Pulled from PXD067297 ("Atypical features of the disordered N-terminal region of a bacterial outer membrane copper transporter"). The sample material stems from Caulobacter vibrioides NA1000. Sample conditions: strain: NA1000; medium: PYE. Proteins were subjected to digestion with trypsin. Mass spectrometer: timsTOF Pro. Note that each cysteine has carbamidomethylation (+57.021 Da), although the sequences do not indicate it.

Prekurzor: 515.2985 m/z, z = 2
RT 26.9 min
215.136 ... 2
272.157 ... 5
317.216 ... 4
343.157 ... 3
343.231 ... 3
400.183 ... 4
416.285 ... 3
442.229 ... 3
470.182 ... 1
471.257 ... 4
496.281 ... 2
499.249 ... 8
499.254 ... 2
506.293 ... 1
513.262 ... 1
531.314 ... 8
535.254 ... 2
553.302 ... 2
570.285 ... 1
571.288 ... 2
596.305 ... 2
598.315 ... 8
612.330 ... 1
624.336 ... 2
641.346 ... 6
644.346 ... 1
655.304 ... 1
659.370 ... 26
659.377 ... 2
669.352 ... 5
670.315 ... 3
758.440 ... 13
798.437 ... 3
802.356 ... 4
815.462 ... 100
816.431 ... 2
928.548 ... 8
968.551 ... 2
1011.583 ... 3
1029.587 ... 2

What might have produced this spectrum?
TLGVQDVVAK - 0.99

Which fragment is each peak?
815.462 -> y8 | 659.370 -> y6 | 758.440 -> y7 | 928.548 -> y9 | 531.314 -> y5 | 272.157 -> b3 | 317.216 -> y3 | 400.183 -> int GVQD | 416.285 -> y4 | 798.437 -> y8-NH3 | 442.229 -> int VQDV | 343.157 -> int VQD | 215.136 -> b2 | 1029.587 -> p | 596.305 -> b6-H2O | 506.293 -> p-H2O 2+

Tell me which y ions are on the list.
y3, y4, y5, y6, y7, y8 and y9.

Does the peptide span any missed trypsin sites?
Count: 0.

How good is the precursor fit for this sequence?
With a calculated m/z of 515.3006, the error comes to -4.0 ppm.

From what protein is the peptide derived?
Small ribosomal subunit protein uS5 (rpsE, B8H4F1), residues 138 to 147.